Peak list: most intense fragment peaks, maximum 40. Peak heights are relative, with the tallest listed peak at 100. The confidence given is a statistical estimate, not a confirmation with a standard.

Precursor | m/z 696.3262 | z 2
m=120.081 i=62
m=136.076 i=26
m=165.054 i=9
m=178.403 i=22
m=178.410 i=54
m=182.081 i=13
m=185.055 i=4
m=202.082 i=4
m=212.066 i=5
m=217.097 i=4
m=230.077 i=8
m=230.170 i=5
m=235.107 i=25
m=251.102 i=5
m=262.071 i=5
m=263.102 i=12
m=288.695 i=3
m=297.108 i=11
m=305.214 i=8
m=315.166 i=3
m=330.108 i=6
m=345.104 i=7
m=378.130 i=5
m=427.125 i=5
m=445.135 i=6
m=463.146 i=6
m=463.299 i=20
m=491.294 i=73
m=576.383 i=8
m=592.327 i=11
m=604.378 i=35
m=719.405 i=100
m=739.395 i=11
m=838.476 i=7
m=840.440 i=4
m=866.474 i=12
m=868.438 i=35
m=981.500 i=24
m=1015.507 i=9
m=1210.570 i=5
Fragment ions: {"719.405": "b3", "491.294": "b1", "120.081": "immonium F", "604.378": "b2", "136.076": "immonium Y", "235.107": "internal DF-28", "981.500": "b5", "463.299": "a1", "182.081": "y1", "263.102": "internal DF", "866.474": "b4", "297.108": "y2", "305.214": "tag ion", "230.077": "internal DN", "576.383": "a2", "345.104": "internal DND", "838.476": "a4", "378.130": "internal DFD", "1210.570": "b7", "202.082": "internal DN-28"}
Candidates:
- (tmtpro)-WIDFDNDY [99%]
Mods: a TMTpro tag on the N-terminus
Formula: C59[13C]7H87N11[15N]2O20
Calculated monoisotopic mass: 1390.6366 Da
Error: +0.9 ppm
Organism: Homo sapiens
Termini: one end was not made by the enzyme

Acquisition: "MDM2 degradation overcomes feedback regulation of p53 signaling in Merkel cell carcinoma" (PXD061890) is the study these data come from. Species of origin: Homo sapiens. The proteins had been digested by trypsin. Precursors were fragmented using HCD; instrument: Orbitrap Fusion Lumos.